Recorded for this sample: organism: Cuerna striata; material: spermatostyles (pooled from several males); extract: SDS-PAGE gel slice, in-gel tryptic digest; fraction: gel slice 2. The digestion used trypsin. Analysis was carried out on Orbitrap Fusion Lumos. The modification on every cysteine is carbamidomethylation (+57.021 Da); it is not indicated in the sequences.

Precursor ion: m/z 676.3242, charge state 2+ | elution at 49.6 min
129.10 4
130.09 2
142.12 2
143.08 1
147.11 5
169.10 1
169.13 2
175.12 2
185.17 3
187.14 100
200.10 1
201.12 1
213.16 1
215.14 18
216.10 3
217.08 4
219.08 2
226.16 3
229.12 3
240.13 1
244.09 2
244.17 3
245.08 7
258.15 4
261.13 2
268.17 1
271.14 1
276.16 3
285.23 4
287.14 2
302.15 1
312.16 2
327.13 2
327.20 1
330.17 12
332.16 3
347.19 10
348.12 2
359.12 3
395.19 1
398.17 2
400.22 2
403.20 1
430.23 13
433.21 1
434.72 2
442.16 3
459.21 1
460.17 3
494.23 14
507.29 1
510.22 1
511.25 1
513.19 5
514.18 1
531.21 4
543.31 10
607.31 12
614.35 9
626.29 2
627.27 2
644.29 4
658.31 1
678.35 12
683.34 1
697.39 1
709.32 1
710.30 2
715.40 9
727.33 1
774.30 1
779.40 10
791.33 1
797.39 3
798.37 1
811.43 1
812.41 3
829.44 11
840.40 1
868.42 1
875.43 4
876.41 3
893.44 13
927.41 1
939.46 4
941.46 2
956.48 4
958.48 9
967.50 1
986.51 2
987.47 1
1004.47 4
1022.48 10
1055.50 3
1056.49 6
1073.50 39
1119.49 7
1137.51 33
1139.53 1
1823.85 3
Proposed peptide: TLDENTALM[Oxidation]AEK
Posterior probability: 0.99
Modifications: oxidation on M9 | Chemical formula: C55H94N14O23S | Monoisotopic mass: 1350.6337 Da | Intensity explained: 71% | Precursor neutral mass: 1350.634 Da | Residues whose order the peaks leave open: T1-L2
Peak assignments: 129.10 y1-H2O, 130.09 y1-NH3, 147.11 y1, 187.14 a2, 201.12 int. LD-CO, 215.14 b2, 216.10 int. NT, 217.08 int. DE-CO, 219.08 int. M[Oxidation]A, 229.12 int. LD, 244.09 int. EN, 245.08 int. DE, 258.15 y2-H2O, 261.13 int. LM[Oxidation], 276.16 y2, 287.14 int. NTA, 312.16 b3-H2O, 330.17 b3, 332.16 int. ALM[Oxidation], 347.19 y3, 348.12 int. M[Oxidation]AE, 359.12 int. DEN, 400.22 int. NTAL, 403.20 int. ALM[Oxidation]A, 430.23 y4-CH4SO, 459.21 b4, 460.17 int. DENT, 494.23 y4, 543.31 y5-CH4SO, 607.31 y5, 614.35 y6-CH4SO, 678.35 y6, 715.40 y7-CH4SO, 727.33 b7-H2O, 779.40 y7, 829.44 y8-CH4SO, 875.43 y8-H2O, 876.41 y8-NH3, 893.44 y8, 941.46 b9-CH4SO, 958.48 y9-CH4SO, 1004.47 y9-H2O, 1022.48 y9, 1137.51 y10